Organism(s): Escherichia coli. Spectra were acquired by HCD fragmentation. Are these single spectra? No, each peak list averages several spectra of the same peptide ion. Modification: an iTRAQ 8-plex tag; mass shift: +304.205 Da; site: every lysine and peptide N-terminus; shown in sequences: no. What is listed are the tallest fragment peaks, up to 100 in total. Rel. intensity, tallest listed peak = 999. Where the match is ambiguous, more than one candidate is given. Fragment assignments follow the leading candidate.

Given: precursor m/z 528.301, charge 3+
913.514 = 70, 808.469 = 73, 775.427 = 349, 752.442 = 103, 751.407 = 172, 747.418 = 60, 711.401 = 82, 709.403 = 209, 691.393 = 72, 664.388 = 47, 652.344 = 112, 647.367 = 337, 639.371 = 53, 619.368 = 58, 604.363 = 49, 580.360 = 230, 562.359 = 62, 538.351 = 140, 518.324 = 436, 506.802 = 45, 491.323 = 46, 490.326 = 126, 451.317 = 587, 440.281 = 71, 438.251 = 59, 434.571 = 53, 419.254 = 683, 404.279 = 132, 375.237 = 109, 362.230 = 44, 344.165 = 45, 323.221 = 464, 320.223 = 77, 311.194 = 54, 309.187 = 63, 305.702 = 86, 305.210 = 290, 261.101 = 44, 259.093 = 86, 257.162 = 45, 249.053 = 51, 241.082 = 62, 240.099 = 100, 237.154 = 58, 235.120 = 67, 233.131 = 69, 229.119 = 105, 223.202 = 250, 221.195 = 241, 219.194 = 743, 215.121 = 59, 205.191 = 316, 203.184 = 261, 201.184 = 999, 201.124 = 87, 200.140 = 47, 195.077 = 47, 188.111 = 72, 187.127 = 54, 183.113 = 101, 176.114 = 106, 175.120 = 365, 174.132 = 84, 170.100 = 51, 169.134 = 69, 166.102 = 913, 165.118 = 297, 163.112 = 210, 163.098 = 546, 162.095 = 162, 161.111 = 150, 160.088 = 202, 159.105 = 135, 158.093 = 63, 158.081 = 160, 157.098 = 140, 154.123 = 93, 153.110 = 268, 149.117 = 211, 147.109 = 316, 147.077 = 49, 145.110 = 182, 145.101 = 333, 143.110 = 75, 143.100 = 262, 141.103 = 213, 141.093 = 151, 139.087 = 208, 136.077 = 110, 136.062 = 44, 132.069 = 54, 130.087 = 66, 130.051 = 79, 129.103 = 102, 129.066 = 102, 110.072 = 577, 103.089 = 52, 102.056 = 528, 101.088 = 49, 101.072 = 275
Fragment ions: 451.32 y1 | 580.36 y2 | 709.40 y3 | 808.47 y4 | 419.25 b1 | 518.32 b2 | 647.37 b3 | 775.43 b4 | 691.39 y3-H2O | 490.33 a2 | 619.37 a3 | 101.07 immonium Q | 102.06 immonium E | 305.21 intact tag | 491.32 a2 isotope
Call: NVEQVEEK
ID confidence: confident
Other possibilities: none close
PTMs: only the fixed ones
Intensity explained: 24%